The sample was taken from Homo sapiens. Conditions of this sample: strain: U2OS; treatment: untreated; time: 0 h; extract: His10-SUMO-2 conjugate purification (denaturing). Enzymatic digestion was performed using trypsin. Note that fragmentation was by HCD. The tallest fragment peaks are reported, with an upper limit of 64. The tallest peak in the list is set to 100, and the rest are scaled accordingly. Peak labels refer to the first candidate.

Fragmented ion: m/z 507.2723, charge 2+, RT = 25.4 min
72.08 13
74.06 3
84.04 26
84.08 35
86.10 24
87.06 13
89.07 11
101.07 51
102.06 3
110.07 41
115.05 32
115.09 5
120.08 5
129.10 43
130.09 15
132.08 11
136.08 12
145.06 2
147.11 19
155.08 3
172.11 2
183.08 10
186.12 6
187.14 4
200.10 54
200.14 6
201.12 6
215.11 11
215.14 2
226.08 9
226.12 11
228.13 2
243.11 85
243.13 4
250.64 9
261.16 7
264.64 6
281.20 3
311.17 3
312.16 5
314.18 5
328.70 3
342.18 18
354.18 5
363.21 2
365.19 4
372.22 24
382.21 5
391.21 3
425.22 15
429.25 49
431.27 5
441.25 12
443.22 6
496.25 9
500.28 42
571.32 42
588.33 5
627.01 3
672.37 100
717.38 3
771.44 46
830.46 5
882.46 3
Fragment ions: y1 +K (147.11) | y3 +PQ (372.22) | y4 +G (429.25) | y5 +A (500.28) | y6 +A (571.32) | y7 +T (672.37) | y8 +V (771.44) | b1 +[Carbamyl]-A (115.05) | b2 +Q (243.11) | b3 +V (342.18) | b4 +T (443.22) | y1-H2O (129.10) | y1-NH3 (130.09) | y9-H2O++ (441.25) | b2-NH3 (226.08) | b4-H2O (425.22) | b5-H2O (496.25) | a1 (87.06) | a2 (215.11) | a3 (314.18) | internal GP (155.08) | internal AAG (200.10) | internal QV-CO (200.14) | internal VT (201.12) | internal PQ (226.12) | internal QV (228.13) | internal AGPQ (354.18) | V immonium (72.08) | T immonium (74.06) | Q-NH3 immonium (84.04) | K-NH3 immonium (84.08) | Q immonium (101.07)
Best candidate: [Carbamyl]-AQVTAAGPQK
Certainty: very high
PTMs: carbamylation on the N-terminus; Molecular formula: C42H72N14O15; Monoisotopic mass: 1012.5302 Da; Share of listed intensity explained: 79%; Protein: YEATS domain-containing protein 2 (YEATS2, Q9ULM3); Measured neutral mass: 1012.530 Da; Order taken from the database: P8-Q9